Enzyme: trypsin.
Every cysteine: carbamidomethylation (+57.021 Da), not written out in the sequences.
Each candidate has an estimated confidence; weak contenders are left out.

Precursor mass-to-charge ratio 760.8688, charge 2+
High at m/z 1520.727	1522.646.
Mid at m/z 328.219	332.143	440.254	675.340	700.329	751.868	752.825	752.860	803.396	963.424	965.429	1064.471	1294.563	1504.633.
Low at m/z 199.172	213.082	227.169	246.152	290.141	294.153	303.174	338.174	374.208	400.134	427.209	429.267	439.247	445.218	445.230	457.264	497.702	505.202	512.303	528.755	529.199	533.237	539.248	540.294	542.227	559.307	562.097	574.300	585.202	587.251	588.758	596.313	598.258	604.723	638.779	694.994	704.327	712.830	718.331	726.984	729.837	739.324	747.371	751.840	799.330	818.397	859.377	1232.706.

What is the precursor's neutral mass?
Using (m/z − 1.00728) × 2, the mass is 1519.723 Da.

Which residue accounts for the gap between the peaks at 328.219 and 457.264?
The gap comes to 129.045. The residue that fits is glutamate (E), residue mass 129.043.

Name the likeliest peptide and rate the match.
LLTETCGATEAQAR
Posterior probability: 0.99

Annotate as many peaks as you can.
ion	m/z
y2	246.15
b3	328.22
internal-TET	332.14
y3	374.21
a4	429.27
b4-H2O	439.25
internal-LTET	445.23
b4	457.26
b5-H2O	540.29
y5	574.30
y11-NH3++	588.76
y12-H2O++	638.78
y6	675.34
b6-H2O	700.33
y13++	704.33
b6	718.33
precursor-H2O++	751.87
y8	803.40
y9	963.42
y10	1064.47
y12	1294.56
precursor	1520.73